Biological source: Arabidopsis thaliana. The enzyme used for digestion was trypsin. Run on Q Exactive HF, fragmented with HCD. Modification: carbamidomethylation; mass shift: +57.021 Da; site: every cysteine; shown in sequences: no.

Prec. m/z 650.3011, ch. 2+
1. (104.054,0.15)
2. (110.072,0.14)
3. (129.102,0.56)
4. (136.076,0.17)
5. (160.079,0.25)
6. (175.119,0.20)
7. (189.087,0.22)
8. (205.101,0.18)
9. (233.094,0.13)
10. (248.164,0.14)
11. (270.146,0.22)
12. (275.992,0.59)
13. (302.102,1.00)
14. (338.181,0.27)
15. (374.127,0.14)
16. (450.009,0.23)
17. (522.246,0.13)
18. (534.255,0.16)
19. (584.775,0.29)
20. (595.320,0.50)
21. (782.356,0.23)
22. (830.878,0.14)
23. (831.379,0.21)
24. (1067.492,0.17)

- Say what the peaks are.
  y4+ at 595.320, y9++ at 584.775, y2+ at 338.181, y1+ at 175.119, a2+ at 205.101, y8+ at 1067.492, imm. Y at 136.076, y8++ at 534.255, imm. M at 104.054, b2+ at 233.094

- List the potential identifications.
  MTDEEVKEYR, probability 98%

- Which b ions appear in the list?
  b2.

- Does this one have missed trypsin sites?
  The chain stayed uncut after K7, which makes 1.